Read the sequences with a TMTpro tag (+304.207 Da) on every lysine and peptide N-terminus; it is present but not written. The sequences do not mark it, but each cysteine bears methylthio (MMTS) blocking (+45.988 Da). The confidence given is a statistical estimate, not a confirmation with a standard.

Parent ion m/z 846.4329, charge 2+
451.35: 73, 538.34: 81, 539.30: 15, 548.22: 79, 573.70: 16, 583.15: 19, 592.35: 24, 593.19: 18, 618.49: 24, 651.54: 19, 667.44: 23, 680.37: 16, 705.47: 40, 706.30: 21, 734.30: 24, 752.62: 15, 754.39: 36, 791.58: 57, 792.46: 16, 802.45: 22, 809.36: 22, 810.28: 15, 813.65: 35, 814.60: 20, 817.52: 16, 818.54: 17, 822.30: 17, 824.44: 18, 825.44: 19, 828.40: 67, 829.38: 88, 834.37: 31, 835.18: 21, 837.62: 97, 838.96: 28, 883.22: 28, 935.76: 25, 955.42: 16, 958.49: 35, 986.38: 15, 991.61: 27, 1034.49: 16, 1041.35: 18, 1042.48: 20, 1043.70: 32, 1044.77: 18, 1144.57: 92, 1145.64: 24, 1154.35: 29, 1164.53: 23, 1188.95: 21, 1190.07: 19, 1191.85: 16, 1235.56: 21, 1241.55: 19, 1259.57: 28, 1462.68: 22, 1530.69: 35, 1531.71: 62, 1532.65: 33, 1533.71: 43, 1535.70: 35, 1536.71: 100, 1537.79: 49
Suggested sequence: QDGECGTLSK
Confidence: 0.99
Also possible: nothing close
PTMs: only the fixed ones; Elemental formula: C57[13C]14H120N14[15N]4O24S2; Calculated monoisotopic mass: 1690.8515 Da; Precursor mass error: -0.2 ppm; Intensity explained: 32%; Bonds covered: 7 of 9; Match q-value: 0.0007; From protein: Filaggrin-2 (FLG2, Q5D862); Location: 21-30; Species: Homo sapiens; Measured neutral mass: 1690.851 Da
Assigned peaks: {"451.35": "y1+", "538.34": "y2+", "539.30": "y2+ isotope", "548.22": "b2+", "651.54": "y3+", "734.30": "b4+", "809.36": "y5+", "810.28": "y5+ isotope", "837.62": "parent-H2O++", "883.22": "b5+", "958.49": "y6+", "1041.35": "b7+", "1144.57": "y8+", "1145.64": "y8+ isotope", "1241.55": "b9+", "1259.57": "y9+"}

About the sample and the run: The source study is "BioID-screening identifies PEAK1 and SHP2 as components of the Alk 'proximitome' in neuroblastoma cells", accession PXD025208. The sample analysed here came from Homo sapiens. The study used BioID proximity labelling to identify proteins near the receptor tyrosine kinase ALK in neuroblastoma cells. Cells expressing inducible ALK-BirA* fusions were stimulated with ALKAL ligands with or without the ALK inhibitor lorlatinib. Biotinylated proteins were pulled down and quantified by TMT multiplexing. Sample conditions: strain: neuroblastoma cell line expressing inducible ALK-BirA*; material: cells; extract: streptavidin pull-down of biotinylated proteins. Proteins were subjected to digestion with trypsin. The mass spectrometer used was Orbitrap Fusion Lumos, with CID as the fragmentation method. Expect fragment mass errors of up to 0.5 m/z.